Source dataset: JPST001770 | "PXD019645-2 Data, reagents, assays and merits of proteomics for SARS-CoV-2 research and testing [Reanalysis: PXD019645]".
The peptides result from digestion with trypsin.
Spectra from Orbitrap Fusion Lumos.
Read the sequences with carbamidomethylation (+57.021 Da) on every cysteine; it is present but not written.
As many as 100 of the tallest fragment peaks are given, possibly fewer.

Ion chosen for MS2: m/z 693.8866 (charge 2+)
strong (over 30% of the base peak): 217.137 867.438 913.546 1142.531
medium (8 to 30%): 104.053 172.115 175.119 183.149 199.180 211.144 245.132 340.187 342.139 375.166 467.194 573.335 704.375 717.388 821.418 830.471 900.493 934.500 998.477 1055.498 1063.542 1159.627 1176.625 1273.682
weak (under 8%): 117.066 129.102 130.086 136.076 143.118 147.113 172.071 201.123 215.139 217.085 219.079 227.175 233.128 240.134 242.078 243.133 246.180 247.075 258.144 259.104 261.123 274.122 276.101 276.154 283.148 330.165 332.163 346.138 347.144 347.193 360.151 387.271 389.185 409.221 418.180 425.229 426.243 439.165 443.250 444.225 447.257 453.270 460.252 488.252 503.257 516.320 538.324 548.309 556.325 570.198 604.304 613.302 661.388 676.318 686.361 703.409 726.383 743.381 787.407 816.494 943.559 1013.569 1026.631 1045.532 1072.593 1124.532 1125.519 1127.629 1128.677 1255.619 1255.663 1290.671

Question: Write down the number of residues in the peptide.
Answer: Peptide length = 12 residues.

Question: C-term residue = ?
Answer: It is lysine (K).

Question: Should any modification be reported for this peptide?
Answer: None.

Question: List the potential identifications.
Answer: IPLELCLTSNVK (prob. 99%)

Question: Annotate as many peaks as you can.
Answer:
mz,ion
129.102,y1-18
130.086,y1-17
147.113,y1
183.149,a2
211.144,b2
246.180,y2
447.257,y4
453.270,b4
548.309,y5
661.388,y6
726.383,b6
821.418,y7
934.500,y8
1045.532,y9-18
1063.542,y9
1176.625,y10
1255.663,y11-18
1273.682,y11